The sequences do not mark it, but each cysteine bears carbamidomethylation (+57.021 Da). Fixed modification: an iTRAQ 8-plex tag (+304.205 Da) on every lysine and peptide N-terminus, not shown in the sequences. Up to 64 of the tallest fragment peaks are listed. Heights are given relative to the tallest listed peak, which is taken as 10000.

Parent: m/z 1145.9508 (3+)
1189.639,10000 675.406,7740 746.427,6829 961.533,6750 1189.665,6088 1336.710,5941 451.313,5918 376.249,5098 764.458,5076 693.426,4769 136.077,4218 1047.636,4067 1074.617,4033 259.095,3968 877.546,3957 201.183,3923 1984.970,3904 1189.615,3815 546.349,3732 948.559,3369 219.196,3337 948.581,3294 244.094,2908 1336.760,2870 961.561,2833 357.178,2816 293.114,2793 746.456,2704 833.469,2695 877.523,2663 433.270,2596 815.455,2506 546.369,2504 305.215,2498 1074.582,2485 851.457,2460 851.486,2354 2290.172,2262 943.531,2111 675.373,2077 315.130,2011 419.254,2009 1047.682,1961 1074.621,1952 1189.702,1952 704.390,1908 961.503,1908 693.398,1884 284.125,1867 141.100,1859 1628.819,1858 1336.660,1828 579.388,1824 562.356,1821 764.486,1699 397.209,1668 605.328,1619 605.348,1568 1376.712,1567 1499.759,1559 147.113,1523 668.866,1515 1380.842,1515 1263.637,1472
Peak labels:
mz,ion
136.077,imm Y
244.094,int NE
293.114,int YE
305.215,intact tag
315.130,int NEA
357.178,int QID
376.249,b1
433.270,b2
451.313,y1
546.349,b3
562.356,y2-NH3
675.406,b4
693.426,y3
746.427,b5
764.458,y4
815.455,b6-H2O
833.469,b6
877.546,y5
943.531,b7-H2O
948.581,y6
961.533,b7
1047.636,y7
1074.617,b8
1189.639,b9
1336.710,b10
1380.842,y10
1499.759,b11
1628.819,b12
1984.970,b15
Ranked matches:
#1 AGLEASQIDFYEINEAFSVVALANQK, probability 99%
Mods: only the fixed ones | Calculated monoisotopic mass: 3434.8183 Da | Precursor error: +3.6 ppm | Cleavages seen: 20 of 25 | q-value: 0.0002 | Protein: Acetoacetyl-coenzyme A thiolase (ACAT, A0A0R4UZT6) | Protein positions: 315-340 | Species: Arachis hypogaea | Neutral mass: 3434.831 Da | Residues the ladder does not order: I13-E15, F17-V19, N24-Q25

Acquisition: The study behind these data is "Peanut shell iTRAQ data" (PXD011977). The sample was sourced from Arachis hypogaea. Sample conditions: run type: fraction series; material: shell; extract: high-pH reversed-phase peptide fraction; itraq channels: mixed treatment conditions. Protease used: trypsin. Data acquired on TripleTOF 5600.